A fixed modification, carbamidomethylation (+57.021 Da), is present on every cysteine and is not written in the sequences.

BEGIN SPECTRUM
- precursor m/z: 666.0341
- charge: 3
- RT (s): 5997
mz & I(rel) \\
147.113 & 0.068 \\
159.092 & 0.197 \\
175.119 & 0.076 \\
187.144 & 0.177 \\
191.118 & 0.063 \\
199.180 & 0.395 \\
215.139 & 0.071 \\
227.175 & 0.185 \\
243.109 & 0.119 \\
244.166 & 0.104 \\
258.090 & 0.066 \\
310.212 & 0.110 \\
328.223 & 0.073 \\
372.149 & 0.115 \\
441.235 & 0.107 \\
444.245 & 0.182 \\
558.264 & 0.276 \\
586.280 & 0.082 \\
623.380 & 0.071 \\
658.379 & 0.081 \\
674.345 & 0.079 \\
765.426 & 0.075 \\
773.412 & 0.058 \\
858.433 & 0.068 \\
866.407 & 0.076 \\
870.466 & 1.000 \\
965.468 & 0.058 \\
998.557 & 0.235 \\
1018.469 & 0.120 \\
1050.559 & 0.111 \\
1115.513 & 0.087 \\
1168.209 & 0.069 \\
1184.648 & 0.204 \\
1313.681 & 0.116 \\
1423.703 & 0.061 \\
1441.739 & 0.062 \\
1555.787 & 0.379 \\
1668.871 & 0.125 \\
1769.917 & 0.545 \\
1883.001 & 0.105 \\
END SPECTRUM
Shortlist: {"LLTINQEWKPVEELQR": "99%"}
Modified residues: none
Chemical formula: C90H146N24O27
Theoretical neutral mass: 1995.0789 Da
Error: +0.8 ppm
Explained intensity: 71%
Backbone bonds with an ion: 12 of 15
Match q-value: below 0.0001
Fragment matches: [(175.119, "y1"), (674.345, "y5"), (773.412, "y6"), (870.466, "y7"), (998.557, "y8"), (1184.648, "y9"), (1313.681, "y10"), (1441.739, "y11"), (1555.787, "y12"), (1668.871, "y13"), (1769.917, "y14"), (1883.001, "y15"), (227.175, "b2"), (328.223, "b3"), (310.212, "b3-H2O"), (199.180, "a2"), (187.144, "int LT-CO"), (215.139, "int LT"), (243.109, "int NQ"), (372.149, "int NQE"), (159.092, "imm(W)")]

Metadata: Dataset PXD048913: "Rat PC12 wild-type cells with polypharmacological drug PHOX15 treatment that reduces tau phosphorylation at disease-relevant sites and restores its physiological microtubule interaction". Sample source (organism): Rattus norvegicus. Proteins were cut into peptides with trypsin. Spectra were acquired on Q Exactive.